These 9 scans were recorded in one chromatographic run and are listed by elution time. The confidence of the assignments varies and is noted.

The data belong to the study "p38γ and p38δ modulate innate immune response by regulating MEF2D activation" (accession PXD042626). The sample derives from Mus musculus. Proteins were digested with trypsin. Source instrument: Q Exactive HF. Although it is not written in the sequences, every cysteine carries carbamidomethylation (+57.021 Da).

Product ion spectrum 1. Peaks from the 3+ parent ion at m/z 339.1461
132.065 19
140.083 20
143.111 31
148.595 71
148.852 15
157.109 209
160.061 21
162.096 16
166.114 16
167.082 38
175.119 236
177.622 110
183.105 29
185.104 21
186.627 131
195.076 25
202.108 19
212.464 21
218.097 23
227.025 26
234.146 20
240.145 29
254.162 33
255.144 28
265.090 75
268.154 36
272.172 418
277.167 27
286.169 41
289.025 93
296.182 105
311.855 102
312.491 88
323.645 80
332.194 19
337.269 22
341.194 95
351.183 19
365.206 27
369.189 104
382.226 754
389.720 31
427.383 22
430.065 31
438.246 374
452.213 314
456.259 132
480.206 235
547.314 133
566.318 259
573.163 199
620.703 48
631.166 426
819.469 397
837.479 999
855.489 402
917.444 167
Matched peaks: 382.226 -> b3-H3PO4 | 272.172 -> y2 | 438.246 -> y4-H3PO4 | 452.213 -> a3 | 175.119 -> y1 | 480.206 -> b3 | 157.109 -> b2^2 | 296.182 -> b2-NH3 | 341.194 -> y3-H3PO4 | 323.645 -> b5-H3PO4^2 | 148.595 -> b2-NH3^2 | 254.162 -> y2-H2O | 240.145 -> b4-H3PO4^2 | 255.144 -> y2-NH3
Hits: {"RRS(ph)PS(ph)PR": "80%"}

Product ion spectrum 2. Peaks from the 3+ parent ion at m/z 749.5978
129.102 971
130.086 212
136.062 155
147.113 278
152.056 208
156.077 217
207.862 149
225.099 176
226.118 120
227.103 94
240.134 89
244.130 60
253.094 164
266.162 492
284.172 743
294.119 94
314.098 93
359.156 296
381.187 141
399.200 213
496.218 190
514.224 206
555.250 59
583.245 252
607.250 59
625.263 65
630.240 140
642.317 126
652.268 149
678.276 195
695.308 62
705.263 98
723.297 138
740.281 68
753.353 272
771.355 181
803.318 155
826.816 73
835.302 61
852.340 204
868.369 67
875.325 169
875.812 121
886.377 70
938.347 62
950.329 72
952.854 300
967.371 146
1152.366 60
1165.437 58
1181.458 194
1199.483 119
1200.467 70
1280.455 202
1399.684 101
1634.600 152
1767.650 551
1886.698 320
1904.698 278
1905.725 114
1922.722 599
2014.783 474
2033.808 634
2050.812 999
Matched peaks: 129.102 -> y1-H2O | 284.172 -> y2 | 266.162 -> y2-H2O | 359.156 -> b3 | 147.113 -> y1 | 753.353 -> y6-H2O | 583.245 -> b5 | 399.200 -> y3 | 130.086 -> y1-NH3 | 514.224 -> y4 | 852.340 -> b8-H3PO4 | 1280.455 -> y10-NH3 | 496.218 -> y4-H2O | 771.355 -> y6 | 652.268 -> b6-H3PO4 | 967.371 -> b9-H3PO4 | 381.187 -> y3-H2O | 723.297 -> b7-H3PO4 | 642.317 -> y5 | 875.812 -> b15-H3PO4^2 | 226.118 -> b2-H2O | 1199.483 -> y10-H3PO4 | 227.103 -> b2-NH3 | 950.329 -> b8 | 886.377 -> y7 | 740.281 -> y12-H2O^2 | 868.369 -> y7-H2O | 244.130 -> b2 | 555.250 -> a5
Hits: {"KDDSHS(ph)AEDS(ph)EDEKDDHK": "90%", "KDDS(ph)HSAEDS(ph)EDEKDDHK": "5%"}
The fragments leave the site open.
Formula: C81H125N25O46P2
Cleavages seen: 11 of 17
Organism: Mus musculus

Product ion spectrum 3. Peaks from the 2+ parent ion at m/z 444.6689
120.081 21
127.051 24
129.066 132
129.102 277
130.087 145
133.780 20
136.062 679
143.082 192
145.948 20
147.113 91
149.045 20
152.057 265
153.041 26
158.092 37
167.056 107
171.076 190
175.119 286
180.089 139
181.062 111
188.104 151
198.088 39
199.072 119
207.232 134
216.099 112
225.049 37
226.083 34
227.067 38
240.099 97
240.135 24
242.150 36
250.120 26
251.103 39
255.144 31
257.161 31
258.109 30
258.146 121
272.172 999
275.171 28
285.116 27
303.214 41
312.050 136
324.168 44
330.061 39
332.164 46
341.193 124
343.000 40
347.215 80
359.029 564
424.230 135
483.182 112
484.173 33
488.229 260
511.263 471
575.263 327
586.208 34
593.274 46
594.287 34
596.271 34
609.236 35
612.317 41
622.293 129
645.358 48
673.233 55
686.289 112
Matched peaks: 272.172 -> y2 | 575.263 -> y5-H3PO4 | 175.119 -> y1 | 488.229 -> y4-H3PO4 | 188.104 -> a2 | 341.193 -> y3-H3PO4 | 199.072 -> b2-NH3 | 216.099 -> b2 | 673.233 -> y5 | 198.088 -> b2-H2O | 158.092 -> y1-NH3 | 609.236 -> y5-CH4SO | 586.208 -> y4 | 255.144 -> y2-NH3 | 285.116 -> b3-H2O
Hits: {"NTSM(ox)S(ph)PR": "99%"}
Formula: C30H54N11O16PS
Cleavages seen: 4 of 6
Organism: Mus musculus

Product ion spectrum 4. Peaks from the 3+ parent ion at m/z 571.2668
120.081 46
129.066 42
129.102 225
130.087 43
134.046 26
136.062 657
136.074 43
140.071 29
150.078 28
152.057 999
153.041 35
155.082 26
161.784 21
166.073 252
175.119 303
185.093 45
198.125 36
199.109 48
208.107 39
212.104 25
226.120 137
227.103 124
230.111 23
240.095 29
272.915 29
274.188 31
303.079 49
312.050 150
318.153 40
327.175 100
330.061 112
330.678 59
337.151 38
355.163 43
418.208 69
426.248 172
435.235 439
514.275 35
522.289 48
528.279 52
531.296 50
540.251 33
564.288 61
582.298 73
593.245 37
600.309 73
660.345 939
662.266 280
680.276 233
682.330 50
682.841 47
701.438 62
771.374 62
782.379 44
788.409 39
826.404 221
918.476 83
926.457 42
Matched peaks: 660.345 -> y5 | 435.235 -> y3 | 175.119 -> y1 | 680.276 -> b6-H2O | 826.404 -> b8-H3PO4 | 426.248 -> b4-H3PO4 | 327.175 -> b3-H3PO4 | 600.309 -> b6-H3PO4 | 418.208 -> y3-NH3 | 771.374 -> y6-NH3 | 330.678 -> y5^2 | 136.074 -> immonium Y | 355.163 -> PEQ internal | 788.409 -> y6 | 337.151 -> PEQ-H2O internal | 593.245 -> b5-H2O
Hits: {"RTS(ph)VSSPEQPQPYR": "45%", "RT(ph)SVSSPEQPQPYR": "25%", "RTSVSS(ph)PEQPQPYR": "20%"}
The fragments leave the site open.

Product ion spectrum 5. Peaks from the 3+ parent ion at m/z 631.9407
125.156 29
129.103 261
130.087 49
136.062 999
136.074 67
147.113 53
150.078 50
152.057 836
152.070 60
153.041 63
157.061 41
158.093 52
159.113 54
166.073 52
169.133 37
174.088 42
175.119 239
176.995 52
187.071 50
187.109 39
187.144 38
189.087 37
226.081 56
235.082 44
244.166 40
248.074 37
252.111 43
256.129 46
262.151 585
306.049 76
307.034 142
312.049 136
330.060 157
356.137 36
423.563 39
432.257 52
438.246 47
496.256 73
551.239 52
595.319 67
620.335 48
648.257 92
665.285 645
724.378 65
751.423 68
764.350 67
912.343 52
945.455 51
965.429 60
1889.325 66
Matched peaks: 665.285 -> y6 | 262.151 -> y2 | 175.119 -> y1 | 648.257 -> y6-NH3 | 764.350 -> y7 | 965.429 -> y9 | 551.239 -> y5 | 912.343 -> b8-NH3 | 158.093 -> y1-NH3 | 945.455 -> b9-H3PO4
Hits: {"KSSVCSS(ph)LNSVNSSDSR": "30%", "KSSVCS(ph)SLNSVNSSDSR": "25%", "KS(ph)SVCSSLNSVNSSDSR": "15%", "KSS(ph)VCSSLNSVNSSDSR": "15%"}
The fragments leave the site open.
Organism: Mus musculus

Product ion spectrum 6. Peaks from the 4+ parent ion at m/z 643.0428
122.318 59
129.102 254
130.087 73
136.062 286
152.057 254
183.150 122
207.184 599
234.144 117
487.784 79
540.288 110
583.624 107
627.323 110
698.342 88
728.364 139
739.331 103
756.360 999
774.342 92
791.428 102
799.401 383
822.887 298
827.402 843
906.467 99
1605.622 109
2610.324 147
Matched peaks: 756.360 -> b7 | 827.402 -> b8 | 822.887 -> y16-H3PO4^2 | 129.102 -> y1-H2O | 234.144 -> y2 | 627.323 -> b6 | 540.288 -> b5 | 739.331 -> b14^2 | 791.428 -> y7 | 906.467 -> y8 | 130.087 -> y1-NH3
Hits: {"TARPNSEAPLS(ph)GSEDADDSNKLSK": "50%", "TARPNSEAPLSGS(ph)EDADDSNKLSK": "40%"}
The fragments leave the site open.
Organism: Mus musculus

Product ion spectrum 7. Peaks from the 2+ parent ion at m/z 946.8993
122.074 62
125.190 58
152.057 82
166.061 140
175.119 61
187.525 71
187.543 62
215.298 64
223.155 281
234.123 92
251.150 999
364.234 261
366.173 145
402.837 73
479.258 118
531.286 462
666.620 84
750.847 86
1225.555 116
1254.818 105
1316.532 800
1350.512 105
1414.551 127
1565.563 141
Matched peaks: 251.150 -> b2 | 1316.532 -> y12-H3PO4 | 531.286 -> y5 | 223.155 -> a2 | 364.234 -> b3 | 1414.551 -> y12 | 479.258 -> b4 | 175.119 -> y1
Hits: {"IHIDPESQDCS(ph)PATSR": "80%", "IHIDPES(ph)QDCSPATSR": "10%"}
The fragments leave the site open.
Organism: Mus musculus

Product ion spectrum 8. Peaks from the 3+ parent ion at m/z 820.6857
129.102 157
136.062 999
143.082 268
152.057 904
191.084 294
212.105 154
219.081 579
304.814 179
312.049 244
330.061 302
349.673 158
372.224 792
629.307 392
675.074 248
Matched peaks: 372.224 -> y3 | 219.081 -> b2 | 629.307 -> y5 | 191.084 -> a2 | 349.673 -> y6-H3PO4^2 | 129.102 -> y1-H2O
Hits: {"SMLQT(ph)PPDQNLSGSKS(ph)PCPQK": "25%", "SMLQTPPDQNLS(ph)GSKS(ph)PCPQK": "10%", "SMLQTPPDQNLSGS(ph)KS(ph)PCPQK": "10%", "SMLQT(ph)PPDQNLS(ph)GSKSPCPQK": "5%"}
The fragments leave the site open.

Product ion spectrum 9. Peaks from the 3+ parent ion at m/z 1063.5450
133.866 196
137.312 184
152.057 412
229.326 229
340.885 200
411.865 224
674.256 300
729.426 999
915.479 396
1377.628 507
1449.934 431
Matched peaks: 729.426 -> y7 | 1377.628 -> b12 | 915.479 -> y9
Hits: {"ILTVEDHYYEGGIGEAVSAAVVGEPGVTVTR": "60%"}